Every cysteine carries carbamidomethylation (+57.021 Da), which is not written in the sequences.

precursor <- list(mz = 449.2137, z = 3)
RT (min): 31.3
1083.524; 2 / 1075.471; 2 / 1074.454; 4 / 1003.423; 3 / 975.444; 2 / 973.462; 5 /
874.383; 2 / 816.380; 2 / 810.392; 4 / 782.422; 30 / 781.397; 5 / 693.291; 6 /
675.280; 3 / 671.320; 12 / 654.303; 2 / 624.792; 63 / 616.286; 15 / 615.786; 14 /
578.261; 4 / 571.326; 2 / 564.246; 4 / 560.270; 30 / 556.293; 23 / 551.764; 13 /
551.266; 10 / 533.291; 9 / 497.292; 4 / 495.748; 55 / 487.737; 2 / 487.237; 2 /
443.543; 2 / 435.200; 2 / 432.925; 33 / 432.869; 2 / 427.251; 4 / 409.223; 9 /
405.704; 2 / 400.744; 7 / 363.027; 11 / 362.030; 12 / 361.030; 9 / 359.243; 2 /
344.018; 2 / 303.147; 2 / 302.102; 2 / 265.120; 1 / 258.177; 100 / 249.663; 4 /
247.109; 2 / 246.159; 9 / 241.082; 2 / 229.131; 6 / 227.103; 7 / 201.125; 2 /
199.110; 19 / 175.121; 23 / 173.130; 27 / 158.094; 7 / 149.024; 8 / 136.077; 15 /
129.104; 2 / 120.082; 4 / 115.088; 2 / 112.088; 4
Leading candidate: PEEYRDFYAR [very high, 99%]
Modifications: none | Formula: C61H84N16O19 | Mass error: +7.0 ppm | Explained intensity: 54% | Protein: tRNA wybutosine-synthesizing protein 5 (TYW5, A2RUC4) | Position in protein: 290-299 | Precursor neutral mass: 1344.619 Da | Stretches of unproven order: Y4-R5
Assigned peaks:
175.121 → y1
246.159 → y2
409.223 → y3
556.293 → y4
671.320 → y5
495.748 → y7^2
560.270 → y8^2
624.792 → y9^2
227.103 → b2
158.094 → y1-NH3
229.131 → y2-NH3
810.392 → y6-NH3
405.704 → y6-NH3^2
973.462 → y7-NH3
487.237 → y7-NH3^2
551.266 → y8-H2O^2
615.786 → y9-H2O^2
199.110 → a2
443.543 → prec-NH3^3
435.200 → internal YRD
564.246 → internal EYRD
578.261 → internal EEYR
112.088 → immonium R-NH3
120.082 → immonium F
136.077 → immonium Y
551.764 → y8-H2O^2 M+1
616.286 → y9-H2O^2 M+1

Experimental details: The biological source of the sample is Homo sapiens. Fragmentation type: HCD.